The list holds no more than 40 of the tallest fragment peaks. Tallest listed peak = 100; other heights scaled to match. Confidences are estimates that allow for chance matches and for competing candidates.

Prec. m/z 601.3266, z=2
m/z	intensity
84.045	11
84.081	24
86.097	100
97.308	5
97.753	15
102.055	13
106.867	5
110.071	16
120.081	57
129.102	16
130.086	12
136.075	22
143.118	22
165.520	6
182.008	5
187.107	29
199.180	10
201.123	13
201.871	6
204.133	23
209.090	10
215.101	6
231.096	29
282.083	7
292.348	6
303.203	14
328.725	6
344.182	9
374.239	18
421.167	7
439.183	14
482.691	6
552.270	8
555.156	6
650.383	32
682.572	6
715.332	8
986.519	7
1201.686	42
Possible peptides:
- [-17.0265]-QPTEIYIAVGK (prob. 99%)
PTMs: cyclisation to pyroglutamate on the N-terminus
Intensity explained: 61%
Species: Flavobacterium johnsoniae
Neutral mass: 1200.639 Da
Peaks accounted for:
- y2, 204.133
- y3, 303.203
- y4, 374.239
- y6, 650.383
- b2, 209.090
- b4, 439.183
- b5, 552.270
- b6, 715.332
- y1-H2O, 129.102
- y1-NH3, 130.086
- y2-NH3, 187.107
- b4-H2O, 421.167
- a1, 84.045
- int(TE), 231.096
- int(TEI), 344.182
- K-NH3 immonium, 84.081
- L/I immonium, 86.097
- E immonium, 102.055
- Y immonium, 136.075

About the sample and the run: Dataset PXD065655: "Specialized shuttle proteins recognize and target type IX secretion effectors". The biological source of the sample is Flavobacterium johnsoniae. The study asks which PorP/SprF-like shuttle proteins recognize Type B C-terminal domains (CTDs) of type IX secretion substrates in Flavobacterium johnsoniae. Strains producing sfGFP fused to various CTDs, or periplasmic sfGFP as a control, were cross-linked and anti-GFP pull-downs were analysed by label-free quantitative proteomics, with three biological replicates each injected three times. Conditions of this sample: strain: CJ1827 (streptomycin-resistant derivative of ATCC 17061); material: cell lysate; medium: Casitone Yeast Extract (CYE); extract: anti-GFP co-immunoprecipitation after DSSO cross-linking. Enzyme used for proteolysis: trypsin. Spectra from Q Exactive Plus. Where isotope peaks gave a fragment's charge, it was converted to its singly charged m/z.